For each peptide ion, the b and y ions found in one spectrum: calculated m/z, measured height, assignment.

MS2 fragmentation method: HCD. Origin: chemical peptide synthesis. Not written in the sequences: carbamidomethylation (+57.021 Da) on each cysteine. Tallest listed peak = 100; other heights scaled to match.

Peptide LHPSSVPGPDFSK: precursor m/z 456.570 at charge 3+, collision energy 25
147.113 1 y1
234.145 1 y2
251.150 18 b2
297.150 4 y5^2
374.187 100 y7^2
381.213 4 y3
435.235 1 b4
522.267 16 b5
593.293 12 y5
621.336 15 b6
650.314 16 y6
747.367 32 y7

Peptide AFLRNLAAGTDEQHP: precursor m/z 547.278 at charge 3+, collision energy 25
116.071 15 y1
219.113 15 b2
253.130 13 y2
301.674 3 b5^2
313.132 3 y5^2
332.197 1 b3
358.216 59 b6^2
363.656 20 y6^2
381.188 8 y3
392.167 17 y7^2
393.735 55 b7^2
427.686 16 y8^2
429.253 13 b8^2
457.764 8 b9^2
463.204 3 y9^2
488.298 7 b4
508.288 6 b10^2
510.231 19 y4
519.746 2 y10^2
602.341 15 b5
625.258 54 y5
654.818 6 y12^2
711.360 49 y13^2
715.425 67 b6
726.305 30 y6
762.881 9 b14^2
783.327 91 y7
784.894 8 y14^2
786.462 100 b7
854.364 96 y8
857.499 42 b8
914.521 19 b9
925.401 15 y9

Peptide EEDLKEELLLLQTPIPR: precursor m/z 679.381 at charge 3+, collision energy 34
175.119 7 y1
241.658 9 y4^2
259.092 7 b2
272.172 34 y2
292.182 2 y5^2
356.211 3 y6^2
374.119 6 b3
385.256 4 y3
482.309 100 y4
487.203 4 b4
493.737 3 b8^2
550.280 6 b9^2
583.356 70 y5
606.822 2 b10^2
615.298 6 b5
711.415 90 y6
744.341 5 b6
824.499 50 y7
873.384 12 b7
937.583 21 y8
986.468 33 b8
1050.667 3 y9
1099.552 38 b9
1212.636 15 b10
1325.720 2 b11

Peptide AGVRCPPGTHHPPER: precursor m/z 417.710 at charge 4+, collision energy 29
129.066 4 b2
175.119 10 y1
249.637 17 y4^2
272.637 11 b5^2
318.167 13 y5^2
321.163 13 b6^2
343.174 2 y9^3
369.689 2 b7^2
375.525 6 y10^3
384.235 8 b4
386.696 7 y6^2
398.200 1 b8^2
401.214 13 y3
437.220 4 y7^2
465.731 23 y8^2
480.902 6 y12^3
498.267 100 y4
513.925 13 y13^3
514.257 76 y9^2
532.932 40 y14^3
544.266 50 b5
562.783 10 y10^2
585.783 1 b11^2
635.326 23 y5
641.319 2 b6
772.385 2 y6
795.393 1 b8
896.441 2 b9
930.454 1 y8
1033.500 2 b10